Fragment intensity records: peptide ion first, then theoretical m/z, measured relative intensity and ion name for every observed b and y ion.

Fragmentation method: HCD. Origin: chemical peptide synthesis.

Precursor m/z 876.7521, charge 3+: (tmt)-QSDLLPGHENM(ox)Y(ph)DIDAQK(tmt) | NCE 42
358.229[15.0] b1; 376.276[34.0] y1; 445.261[6.0] b2; 504.334[14.0] y2;
539.298[6.0] b8++; 560.288[100.0] b3; 575.371[37.0] y3; 603.819[7.0] b9++;
660.841[4.0] b10++; 673.372[69.0] b4; 690.398[16.0] y4; 786.456[64.0] b5;
803.482[10.0] y5; 883.509[3.0] b6; 918.509[7.0] y6; 940.530[18.0] b7;
1161.539[2.0] y7

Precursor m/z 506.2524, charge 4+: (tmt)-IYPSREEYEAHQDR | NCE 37
175.119[44.0] y1; 278.135[53.0] y4++; 290.146[13.0] y2; 313.654[19.0] y5++;
343.254[23.0] b1; 418.204[77.0] y3; 423.755[7.0] b5++; 459.707[2.0] y7++;
488.277[6.0] b6++; 506.318[27.0] b2; 524.228[1.0] y8++; 535.602[3.0] b11+++;
552.798[61.0] b7++; 555.263[35.0] y4; 560.585[2.0] y13+++; 588.749[2.0] y9++;
616.630[2.0] b13+++; 626.300[19.0] y5; 634.330[32.0] b8++; 690.402[3.0] b4;
698.851[100.0] b9++; 710.316[1.0] y11++; 734.370[40.0] b10++; 755.343[5.0] y6;
758.842[15.0] y12++; 802.899[3.0] b11++; 840.374[16.0] y13++; 918.406[3.0] y7;
1396.695[2.0] b9

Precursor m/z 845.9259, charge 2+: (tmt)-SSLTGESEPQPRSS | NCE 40
317.202[66.0] b1; 404.234[100.0] b2; 446.236[31.0] y4; 517.318[71.0] b3;
618.366[57.0] b4; 671.347[82.0] y6; 675.387[42.0] b5; 800.390[54.0] y7;
804.430[64.0] b6; 891.462[75.0] b7; 1020.505[52.0] b8; 1073.486[14.0] y10;
1174.533[16.0] y11

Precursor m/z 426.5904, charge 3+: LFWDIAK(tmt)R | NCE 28
175.119[1.0] y1; 261.160[4.0] b2; 358.753[12.0] y4++; 416.266[10.0] y5++;
509.306[100.0] y6++; 582.840[41.0] y7++

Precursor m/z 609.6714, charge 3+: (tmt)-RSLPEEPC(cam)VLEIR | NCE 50
175.119[100.0] y1; 193.639[27.0] b1++; 237.155[24.0] b2++; 288.203[71.0] y2;
293.697[8.0] b3++; 342.224[11.0] b4++; 386.271[18.0] b1; 406.745[20.0] b5++;
417.246[7.0] y3; 471.266[22.0] b6++; 473.303[12.0] b2; 519.793[12.0] b7++;
530.330[14.0] y4; 586.387[8.0] b3; 629.398[13.0] y5; 789.429[11.0] y6;
812.483[15.0] b5; 886.482[13.0] y7; 941.525[10.0] b6; 1015.524[3.0] y8

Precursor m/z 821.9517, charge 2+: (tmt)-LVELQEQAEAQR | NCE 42
175.119[63.0] y1; 303.178[10.0] y2; 343.254[100.0] b1; 374.215[44.0] y3;
442.323[47.0] b2; 503.257[7.0] y4; 571.365[89.0] b3; 574.294[10.0] y5;
684.449[33.0] b4; 702.353[17.0] y6; 812.508[26.0] b5; 831.396[8.0] y7;
941.551[13.0] b6; 959.454[7.0] y8; 1069.609[6.0] b7; 1072.538[13.0] y9;
1140.646[2.0] b8; 1201.581[9.0] y10; 1269.689[1.0] b9; 1300.649[10.0] y11

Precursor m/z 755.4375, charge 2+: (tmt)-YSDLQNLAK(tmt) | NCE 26
376.276[45.0] y1; 393.234[32.0] b1; 447.313[37.0] y2; 480.266[12.0] b2;
560.397[15.0] y3; 595.292[100.0] b3; 674.440[26.0] y4; 708.377[22.0] b4;
802.498[21.0] y5; 836.435[20.0] b5; 915.582[69.0] y6; 950.478[17.0] b6;
1030.609[9.0] y7; 1063.562[22.0] b7; 1117.641[27.0] y8; 1134.599[22.0] b8

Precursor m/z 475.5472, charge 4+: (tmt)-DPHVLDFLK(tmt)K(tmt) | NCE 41
290.158[18.0] b3++; 339.692[2.0] b4++; 345.197[100.0] b1; 367.270[4.0] y2++;
376.276[12.0] y1; 423.812[5.0] y3++; 442.250[28.0] b2; 453.748[2.0] b6++;
486.646[1.0] y8+++; 497.347[30.0] y4++; 554.860[19.0] y5++; 579.309[20.0] b3;
611.402[34.0] y6++; 660.936[15.0] y7++; 729.466[1.0] y8++; 993.686[1.0] y4

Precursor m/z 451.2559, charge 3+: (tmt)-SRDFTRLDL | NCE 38
132.102[36.7] y1; 237.155[36.7] b2++; 247.129[30.6] y2; 294.669[100.0] b3++;
317.202[12.2] b1; 360.213[12.2] y3; 368.203[18.4] b4++; 382.719[2.0] y6++;
418.727[34.7] b5++; 496.777[10.2] b6++; 516.314[12.2] y4; 553.319[8.2] b7++;
588.330[4.1] b3; 617.362[32.7] y5; 764.430[24.5] y6; 836.446[4.1] b5;
879.457[10.2] y7